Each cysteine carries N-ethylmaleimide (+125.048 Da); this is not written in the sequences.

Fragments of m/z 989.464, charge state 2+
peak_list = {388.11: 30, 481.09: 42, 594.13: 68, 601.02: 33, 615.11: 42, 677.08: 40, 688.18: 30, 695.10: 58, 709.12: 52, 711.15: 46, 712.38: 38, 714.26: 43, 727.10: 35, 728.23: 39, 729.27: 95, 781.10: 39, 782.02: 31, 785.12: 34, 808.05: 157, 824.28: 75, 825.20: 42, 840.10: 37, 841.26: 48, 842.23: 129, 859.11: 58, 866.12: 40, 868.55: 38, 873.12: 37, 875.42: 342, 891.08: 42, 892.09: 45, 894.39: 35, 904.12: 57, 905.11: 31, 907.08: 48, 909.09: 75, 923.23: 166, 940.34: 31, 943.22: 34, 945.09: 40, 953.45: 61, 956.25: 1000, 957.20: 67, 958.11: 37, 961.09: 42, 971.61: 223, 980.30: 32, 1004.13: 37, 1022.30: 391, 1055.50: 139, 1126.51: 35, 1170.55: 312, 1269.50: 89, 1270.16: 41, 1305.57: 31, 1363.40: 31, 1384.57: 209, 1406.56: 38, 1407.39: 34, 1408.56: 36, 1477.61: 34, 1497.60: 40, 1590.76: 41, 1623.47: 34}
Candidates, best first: {"MDYAIN[Deamidated]VEVPDDNIVNR": "98%"}
Chemical formula: C84H132N22O31S; Calculated mass: 1976.9150 Da; Share of listed intensity explained: 21%; Bonds covered: 7 of 16; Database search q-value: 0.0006; Measured neutral mass: 1976.913 Da
Matched peaks: 1170.55: y10 | 1384.57: y12 | 808.05: b7 | 1269.50: y11 | 594.13: b5 | 709.12: b6 | 481.09: b4 | 615.11: y5 | 1497.60: y13 | 1477.61: b13 | 980.30: precursor-18^2 | 1363.40: b12 | 388.11: y3

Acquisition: Protein cleavage by trypsin. Instrument used: Orbitrap Fusion Lumos. Fragmentation used: CID. Expect fragment mass errors of up to 0.5 m/z.